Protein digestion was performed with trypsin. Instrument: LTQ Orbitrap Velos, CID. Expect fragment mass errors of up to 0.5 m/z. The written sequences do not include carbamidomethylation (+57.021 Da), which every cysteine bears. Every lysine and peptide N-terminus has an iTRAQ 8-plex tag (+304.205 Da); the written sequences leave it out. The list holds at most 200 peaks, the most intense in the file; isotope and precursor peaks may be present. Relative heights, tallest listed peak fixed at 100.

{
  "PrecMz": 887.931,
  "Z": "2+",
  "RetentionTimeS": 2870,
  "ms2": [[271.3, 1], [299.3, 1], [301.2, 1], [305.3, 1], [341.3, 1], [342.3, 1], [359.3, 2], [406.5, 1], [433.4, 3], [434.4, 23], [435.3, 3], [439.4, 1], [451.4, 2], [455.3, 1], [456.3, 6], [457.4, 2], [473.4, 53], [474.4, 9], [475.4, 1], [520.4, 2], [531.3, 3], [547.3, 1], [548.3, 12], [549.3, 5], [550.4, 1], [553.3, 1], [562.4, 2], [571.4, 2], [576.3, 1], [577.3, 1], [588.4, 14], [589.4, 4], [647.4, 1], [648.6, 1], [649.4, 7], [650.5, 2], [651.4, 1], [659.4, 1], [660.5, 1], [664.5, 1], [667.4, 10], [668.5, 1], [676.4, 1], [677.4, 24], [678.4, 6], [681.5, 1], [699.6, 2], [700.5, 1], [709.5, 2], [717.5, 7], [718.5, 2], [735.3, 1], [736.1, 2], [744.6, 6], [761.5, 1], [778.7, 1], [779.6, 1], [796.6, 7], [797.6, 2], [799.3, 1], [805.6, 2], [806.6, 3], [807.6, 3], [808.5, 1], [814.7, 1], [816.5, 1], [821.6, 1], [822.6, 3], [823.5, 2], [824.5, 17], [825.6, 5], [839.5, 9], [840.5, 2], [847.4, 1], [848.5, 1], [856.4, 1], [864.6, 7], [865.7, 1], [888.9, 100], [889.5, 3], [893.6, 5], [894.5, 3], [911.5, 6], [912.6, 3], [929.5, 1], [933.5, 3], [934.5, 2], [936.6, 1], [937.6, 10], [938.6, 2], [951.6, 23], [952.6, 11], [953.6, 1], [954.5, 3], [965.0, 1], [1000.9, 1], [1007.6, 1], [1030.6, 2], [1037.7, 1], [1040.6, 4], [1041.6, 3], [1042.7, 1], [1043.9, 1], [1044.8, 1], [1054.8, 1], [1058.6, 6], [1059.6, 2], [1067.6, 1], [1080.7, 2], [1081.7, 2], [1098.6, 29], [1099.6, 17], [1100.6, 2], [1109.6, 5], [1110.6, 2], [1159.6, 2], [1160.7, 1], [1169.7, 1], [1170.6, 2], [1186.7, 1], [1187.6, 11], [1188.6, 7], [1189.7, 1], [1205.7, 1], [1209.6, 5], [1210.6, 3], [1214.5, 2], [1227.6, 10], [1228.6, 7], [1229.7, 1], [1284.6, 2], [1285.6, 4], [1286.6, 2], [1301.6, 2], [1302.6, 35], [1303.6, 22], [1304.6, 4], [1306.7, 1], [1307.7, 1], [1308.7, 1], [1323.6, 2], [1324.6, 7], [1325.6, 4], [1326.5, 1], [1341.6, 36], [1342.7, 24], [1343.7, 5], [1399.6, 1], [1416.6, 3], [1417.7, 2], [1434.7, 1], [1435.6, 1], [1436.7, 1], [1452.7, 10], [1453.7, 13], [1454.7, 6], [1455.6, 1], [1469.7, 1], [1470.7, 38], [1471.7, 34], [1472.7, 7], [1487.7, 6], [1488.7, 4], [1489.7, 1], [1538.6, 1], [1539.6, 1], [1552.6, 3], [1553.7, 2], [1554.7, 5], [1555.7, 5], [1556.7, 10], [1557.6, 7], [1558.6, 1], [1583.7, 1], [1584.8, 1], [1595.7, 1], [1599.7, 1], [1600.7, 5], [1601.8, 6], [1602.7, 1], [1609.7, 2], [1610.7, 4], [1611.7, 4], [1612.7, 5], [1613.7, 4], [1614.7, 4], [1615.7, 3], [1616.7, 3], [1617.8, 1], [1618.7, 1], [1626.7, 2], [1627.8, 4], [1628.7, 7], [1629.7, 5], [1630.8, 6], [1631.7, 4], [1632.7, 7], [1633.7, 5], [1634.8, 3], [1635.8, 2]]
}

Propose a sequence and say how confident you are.
ENEFSFEDNAIR (confidence 0.99)

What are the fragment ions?
y4+ = 473.4; b10-NH3+ = 1470.7; y11+ = 1341.6; b8+ = 1302.6; b10-NH3+ iso1 = 1471.7; y9+ = 1098.6; y11+ iso1 = 1342.7; b3+ = 677.4; b1+ = 434.4; y8+ = 951.6; b8+ iso1 = 1303.6; b4+ = 824.5; y9+ iso1 = 1099.6; y5+ = 588.4; b2+ = 548.3; b7+ = 1187.6; y8+ iso1 = 952.6; y10+ = 1227.6; y4+ iso1 = 474.4; a3+ = 649.4; y7+ = 864.6; y6+ = 717.5; y11-NH3+ = 1324.6; a4+ = 796.6; y10+ iso1 = 1228.6; b7+ iso1 = 1188.6; y4-NH3+ = 456.3; b5+ = 911.5; b10+ = 1487.7; b3+ iso1 = 678.4; b6+ = 1058.6; b11+ iso1 = 1601.8; b11+ = 1600.7; y10-H2O+ = 1209.6; b4+ iso1 = 825.6; b5-H2O+ = 893.6; b2+ iso1 = 549.3; b8-NH3+ = 1285.6; b10+ iso1 = 1488.7; y5+ iso1 = 589.4; y11-NH3+ iso1 = 1325.6; b6-H2O+ = 1040.6; y8-H2O+ = 933.5; b2-NH3+ = 531.3; b1+ iso1 = 435.3; b5+ iso1 = 912.6; b8-H2O+ = 1284.6; y6+ iso1 = 718.5; y5-NH3+ = 571.4; a7+ = 1159.6; y4-NH3+ iso1 = 457.4; y3+ = 359.3; b6+ iso1 = 1059.6; b8-NH3+ iso1 = 1286.6; a2+ = 520.4; y11-H2O+ = 1323.6; y9-H2O+ = 1080.7; b7-NH3+ = 1170.6; a6+ = 1030.6; b3-H2O+ = 659.4; b10-H2O+ = 1469.7; y7+ iso1 = 865.7; y3-NH3+ = 342.3; b11-NH3+ = 1583.7; b11-NH3+ iso1 = 1584.8